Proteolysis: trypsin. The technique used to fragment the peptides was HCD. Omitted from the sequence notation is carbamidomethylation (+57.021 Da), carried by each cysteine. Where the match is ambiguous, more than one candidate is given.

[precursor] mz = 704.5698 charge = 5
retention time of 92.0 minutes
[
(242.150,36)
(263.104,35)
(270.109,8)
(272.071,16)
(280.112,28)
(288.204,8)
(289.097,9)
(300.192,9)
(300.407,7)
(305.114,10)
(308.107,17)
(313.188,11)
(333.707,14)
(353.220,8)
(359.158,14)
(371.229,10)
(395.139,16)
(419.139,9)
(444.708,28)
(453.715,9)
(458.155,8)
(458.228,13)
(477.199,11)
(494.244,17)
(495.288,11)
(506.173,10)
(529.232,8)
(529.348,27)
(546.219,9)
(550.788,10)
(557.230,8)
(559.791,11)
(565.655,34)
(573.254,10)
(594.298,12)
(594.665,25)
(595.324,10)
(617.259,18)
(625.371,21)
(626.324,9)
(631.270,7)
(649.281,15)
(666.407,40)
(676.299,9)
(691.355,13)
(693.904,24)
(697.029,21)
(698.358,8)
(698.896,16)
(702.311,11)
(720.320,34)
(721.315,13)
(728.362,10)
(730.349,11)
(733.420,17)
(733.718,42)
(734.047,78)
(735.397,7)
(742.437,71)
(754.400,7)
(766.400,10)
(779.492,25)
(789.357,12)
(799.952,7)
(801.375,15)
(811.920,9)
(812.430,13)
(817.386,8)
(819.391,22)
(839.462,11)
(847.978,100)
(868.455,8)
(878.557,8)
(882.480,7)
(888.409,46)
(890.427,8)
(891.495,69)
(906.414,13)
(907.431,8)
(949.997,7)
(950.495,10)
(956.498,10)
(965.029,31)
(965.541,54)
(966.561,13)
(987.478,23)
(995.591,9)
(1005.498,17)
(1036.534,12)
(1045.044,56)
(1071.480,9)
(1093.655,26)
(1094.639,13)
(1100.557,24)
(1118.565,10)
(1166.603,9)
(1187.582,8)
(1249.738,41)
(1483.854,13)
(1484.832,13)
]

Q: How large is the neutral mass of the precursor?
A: Taking the proton mass 1.00728 off the m/z and then multiplying by 5 gives 3517.813 Da.

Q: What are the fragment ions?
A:
- 288.204: y2
- 529.348: y4
- 666.407: y5
- 333.707: y5++
- 779.492: y6
- 878.557: y7
- 1093.655: y9
- 1249.738: y11
- 625.371: y11++
- 693.904: y12++
- 1483.854: y13
- 742.437: y13++
- 495.288: y13+++
- 847.978: y15++
- 565.655: y15+++
- 891.495: y16++
- 594.665: y16+++
- 965.029: y17++
- 1045.044: y18++
- 697.029: y18+++
- 263.104: b2
- 477.199: b4
- 649.281: b6
- 720.320: b7
- 819.391: b8
- 906.414: b9
- 1005.498: b10
- 1118.565: b11
- 733.420: y13-H2O++
- 839.462: y15-NH3++
- 882.480: y16-H2O++
- 1036.534: y18-NH3++
- 631.270: b6-H2O
- 702.311: b7-H2O
- 801.375: b8-H2O
- 888.409: b9-H2O
- 987.478: b10-H2O
- 1100.557: b11-H2O
- 242.150: internal LQ
- 280.112: internal CF-CO
- 289.097: internal QC
- 300.192: internal SVL
- 308.107: internal CF
- 313.188: internal ALQ
- 359.158: internal DTAA
- 371.229: internal SVLA
- 395.139: internal CFS

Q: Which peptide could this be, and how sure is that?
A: FDVDTAAVSVLALQCFSPNPHGVQSVLHQILR, probability 0.99

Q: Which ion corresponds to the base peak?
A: The peak at m/z 847.978 is y15++: the last 15 residues (PNPHGVQSVLHQILR), charge 2+.

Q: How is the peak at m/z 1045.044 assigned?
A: The m/z 1045.044 peak is y18++, meaning the last 18 residues (CFSPNPHGVQSVLHQILR), charge 2+.